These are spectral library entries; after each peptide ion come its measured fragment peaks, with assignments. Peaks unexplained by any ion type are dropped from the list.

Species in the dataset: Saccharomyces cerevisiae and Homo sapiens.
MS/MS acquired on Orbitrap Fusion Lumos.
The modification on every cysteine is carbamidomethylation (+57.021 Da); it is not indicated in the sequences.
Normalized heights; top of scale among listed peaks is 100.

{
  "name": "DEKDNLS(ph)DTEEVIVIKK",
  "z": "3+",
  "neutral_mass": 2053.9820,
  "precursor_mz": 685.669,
  "msms": [[1455.5524,4,"b(12)"],[1357.5620,8,"b(12)-H3PO4"],[1356.4843,6,"b(11)"],[1258.5033,18,"b(11)-H3PO4"],[1129.4623,9,"b(10)-H3PO4"],[1080.3871,3,"b(9)-H2O"],[1058.6471,7,"y(9)"],[1000.4190,9,"b(9)-H3PO4"],[957.5947,26,"y(8)"],[939.5848,4,"y(8)-H2O"],[905.9615,6,"y(15)^2"],[899.3728,15,"b(8)-H3PO4"],[856.9709,10,"y(15)-H3PO4^2"],[841.9172,4,"y(14)^2"],[828.5523,51,"y(7)"],[810.5400,4,"y(7)-H2O"],[793.4254,15,"y(14)-H3PO4^2 M+1"],[792.9245,14,"y(14)-H3PO4^2"],[784.3390,4,"b(7)-H3PO4"],[735.8306,6,"b(13)-H3PO4^2"],[735.4117,10,"y(13)-H3PO4^2"],[715.3218,7,"b(6)"],[699.5102,36,"y(6)"],[679.2892,15,"b(12)-H3PO4^2"],[678.3920,5,"y(12)-H3PO4^2"],[653.0073,100,"p-H3PO4^3"],[629.7555,24,"b(11)-H3PO4^2"],[621.8483,7,"y(11)-H3PO4^2"],[602.2410,9,"b(5)"],[600.4433,55,"y(5)"],[565.2355,11,"b(10)-H3PO4^2"],[529.8265,10,"y(9)^2"],[500.7130,16,"b(9)-H3PO4^2"],[488.1960,7,"b(4)"],[487.3586,36,"y(4)"],[479.3009,4,"y(8)^2"],[470.2958,7,"y(8)-H2O^2"],[450.1895,15,"b(8)-H3PO4^2"],[405.7754,7,"y(7)-H2O^2"],[388.2906,22,"y(3)"],[373.1704,4,"b(3)"],[360.1393,3,"internal-TEE"],[350.2590,7,"y(6)^2"],[300.7239,3,"y(5)^2"],[275.2068,20,"y(2)"],[259.0922,3,"internal-EE"],[257.1963,7,"y(2)-H2O"],[245.0756,8,"b(2)"],[242.1851,7,"internal-IK"],[241.0806,3,"internal-EE-H2O"],[231.0964,4,"internal-TE"],[217.0810,15,"a(2)"],[213.1589,5,"internal-VI"]]
}
Conf.: 0.99

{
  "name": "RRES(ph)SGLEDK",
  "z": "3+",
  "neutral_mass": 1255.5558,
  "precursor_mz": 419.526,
  "msms": [[555.7336,12,"b(9)^2"],[506.7436,100,"b(9)-H3PO4^2"],[498.2241,32,"b(8)^2"],[449.2299,48,"b(8)-H3PO4^2"],[433.6957,19,"b(7)^2"],[413.5225,11,"p-H2O^3"],[386.8673,95,"p-H3PO4^3"],[384.7093,29,"b(7)-H3PO4^2"],[377.1565,36,"b(6)^2"],[328.1668,13,"b(6)-H3PO4^2"],[305.1284,12,"b(4)^2"],[262.1390,55,"y(2)"],[256.1399,35,"b(4)-H3PO4^2"],[221.6294,15,"b(3)^2"],[157.1083,13,"b(2)^2"],[147.1124,65,"y(1)"],[130.0860,61,"y(1)-NH3"],[129.1020,87,"y(1)-H2O"]]
}
Conf.: 0.95

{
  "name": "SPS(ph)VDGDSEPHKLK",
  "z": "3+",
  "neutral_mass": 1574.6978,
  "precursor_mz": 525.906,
  "msms": [[1010.5227,20,"y(9)"],[807.2544,25,"b(8)-H2O"],[647.3256,47,"y(12)-H3PO4^2"],[622.4036,100,"y(5)"],[563.2801,64,"y(10)^2"],[505.7662,30,"y(9)^2"],[496.8954,60,"y(13)^3"],[419.7433,29,"y(7)^2"],[388.2908,15,"y(3)"],[311.7049,82,"y(5)^2"],[260.1969,12,"y(2)"],[254.1130,27,"b(3)-H3PO4"],[185.0916,54,"b(2)"],[157.0969,35,"a(2)"],[147.1126,22,"y(1)"]]
}
Conf.: 0.98

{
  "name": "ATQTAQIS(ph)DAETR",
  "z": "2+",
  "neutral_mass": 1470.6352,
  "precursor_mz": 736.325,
  "msms": [[1282.5411,10,"y(11)-NH3"],[1171.5018,32,"y(10)"],[1153.4905,6,"y(10)-H2O"],[1073.5249,82,"y(10)-H3PO4"],[1070.4578,38,"y(9)"],[982.3956,26,"y(8)-NH3"],[981.4066,17,"y(8)-H2O"],[972.4775,76,"y(9)-H3PO4"],[901.4393,55,"y(8)-H3PO4"],[871.3588,16,"y(7)"],[773.3801,100,"y(7)-H3PO4"],[758.2725,47,"y(6)"],[727.3234,7,"p-H2O^2"],[696.3613,7,"b(7)-H2O"],[691.8027,6,"y(12)-H2O^2"],[660.2958,50,"y(6)-H3PO4"],[641.2794,9,"y(11)-H2O^2"],[601.2962,12,"b(6)"],[591.2743,16,"y(5)"],[584.2729,11,"b(6)-NH3"],[583.2832,8,"b(6)-H2O"],[476.2466,27,"y(4)"],[473.2353,6,"b(5)"],[455.2255,26,"b(5)-H2O"],[429.2113,8,"internal-QTAQ"],[405.2108,10,"y(3)"],[402.1979,20,"b(4)"],[384.1884,18,"b(4)-H2O"],[301.1510,26,"b(3)"],[284.1239,4,"b(3)-NH3"],[283.1401,31,"b(3)-H2O"],[276.1669,27,"y(2)"],[273.1559,4,"a(3)"],[230.1136,13,"internal-TQ"],[212.1029,14,"internal-TQ-H2O"],[202.1188,4,"internal-TQ-CO"],[175.1187,14,"y(1)"],[173.0920,16,"b(2)"],[155.0812,18,"b(2)-H2O"],[145.0971,11,"a(2)"]]
}
Conf.: 0.99

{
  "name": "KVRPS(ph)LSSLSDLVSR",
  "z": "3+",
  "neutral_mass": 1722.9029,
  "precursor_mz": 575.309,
  "msms": [[1152.6348,2,"b(11)-H3PO4"],[1076.6040,2,"y(10)"],[963.5099,8,"y(9)"],[950.5805,3,"b(9)-H3PO4"],[935.4740,2,"b(8)"],[917.4600,5,"b(8)-H2O"],[876.4771,19,"y(8)"],[858.4670,3,"y(8)-H2O"],[837.4925,9,"b(8)-H3PO4"],[831.4250,2,"b(7)-H2O M+1"],[830.4266,2,"b(7)-H2O"],[798.4103,4,"y(14)^2"],[789.4448,18,"y(7)"],[750.4621,4,"b(7)-H3PO4"],[749.9230,7,"y(14)-H3PO4^2 M+1"],[749.4216,5,"y(14)-H3PO4^2"],[748.8774,4,"y(13)^2"],[699.8886,4,"y(13)-H3PO4^2"],[676.3618,100,"y(6)"],[670.8276,5,"y(12)^2"],[663.4300,6,"b(6)-H3PO4"],[659.3461,2,"y(6)-H2O M+1"],[658.3524,4,"y(6)-H2O"],[625.8104,5,"b(11)^2"],[589.3308,38,"y(5)"],[569.6355,9,"p-NH3^3"],[569.3060,4,"p-H2O^3"],[559.2932,2,"b(10)-H2O^2"],[550.3470,4,"b(5)-H3PO4"],[542.6508,22,"p-H3PO4^3"],[524.7794,3,"b(9)^2"],[519.3074,4,"b(10)-H3PO4^2"],[515.7753,5,"b(9)-H2O^2"],[475.7928,6,"b(9)-H3PO4^2"],[474.3031,25,"y(4)"],[468.2401,3,"b(8)^2"],[459.2345,5,"b(8)-H2O^2"],[429.7382,2,"y(8)-H2O^2"],[424.7235,3,"b(7)^2"],[419.2505,7,"b(8)-H3PO4^2"],[415.7169,3,"b(7)-H2O^2"],[401.2411,2,"internal-LSSL"],[395.2263,2,"y(7)^2"],[384.2719,17,"b(3)"],[375.7344,4,"b(7)-H3PO4^2"],[367.2450,2,"b(3)-NH3"],[361.2194,21,"y(3)"],[332.2187,9,"b(6)-H3PO4^2"],[316.1501,3,"b(5)-NH3^2"],[275.6763,3,"b(5)-H3PO4^2"],[262.1509,9,"y(2)"],[203.0663,2,"internal-SD"],[201.1233,4,"internal-LS"],[175.1188,5,"y(1)"],[175.0712,2,"internal-SS"],[173.1283,6,"internal-LS-CO"]]
}
Conf.: 0.99